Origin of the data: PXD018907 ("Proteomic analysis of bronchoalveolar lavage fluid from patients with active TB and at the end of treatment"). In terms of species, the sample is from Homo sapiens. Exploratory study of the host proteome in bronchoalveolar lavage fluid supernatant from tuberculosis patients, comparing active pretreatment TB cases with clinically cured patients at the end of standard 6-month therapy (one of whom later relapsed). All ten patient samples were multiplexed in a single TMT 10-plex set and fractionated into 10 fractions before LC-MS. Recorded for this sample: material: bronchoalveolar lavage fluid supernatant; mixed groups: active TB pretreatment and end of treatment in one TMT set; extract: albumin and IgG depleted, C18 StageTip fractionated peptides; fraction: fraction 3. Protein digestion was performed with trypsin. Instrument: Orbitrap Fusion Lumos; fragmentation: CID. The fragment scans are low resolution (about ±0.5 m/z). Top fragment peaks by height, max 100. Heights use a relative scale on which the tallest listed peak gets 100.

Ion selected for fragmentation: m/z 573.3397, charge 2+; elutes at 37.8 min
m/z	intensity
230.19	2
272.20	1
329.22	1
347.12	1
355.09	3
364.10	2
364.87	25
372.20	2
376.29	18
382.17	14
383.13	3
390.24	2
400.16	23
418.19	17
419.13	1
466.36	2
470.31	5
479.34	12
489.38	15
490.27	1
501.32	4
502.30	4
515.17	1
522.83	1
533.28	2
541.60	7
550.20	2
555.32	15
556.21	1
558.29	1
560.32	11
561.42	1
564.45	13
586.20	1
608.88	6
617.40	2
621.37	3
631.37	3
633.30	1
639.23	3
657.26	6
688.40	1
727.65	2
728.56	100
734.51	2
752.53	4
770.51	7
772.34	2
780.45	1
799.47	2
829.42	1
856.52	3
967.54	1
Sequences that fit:
1) TSTGAPAAIK[+229.1629], 99%
Precursor error: -0.6 ppm; Backbone bonds with an ion: 7 of 9; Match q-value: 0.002; From protein: Macrophage-capping protein (CAPG, P40121); Residues: 128-137; Observed mass: 1144.665 Da; Stretches of unproven order: T1-S2, G4-A5
Assignments: 364.87 (y(5) 2+), 376.29 (y(1)), 400.16 (b(5)-H2O), 418.19 (b(5)), 419.13 (b(5) isotope), 470.31 (y(8)-H2O 2+), 479.34 (y(8) 2+), 489.38 (y(2)), 490.27 (y(2) isotope), 560.32 (y(3)), 561.42 (y(3) isotope), 564.45 (p-H2O 2+), 631.37 (y(4)), 639.23 (b(8)-H2O), 657.26 (b(8)), 728.56 (y(5)), 752.53 (b(9)-H2O), 770.51 (b(9)), 856.52 (y(7))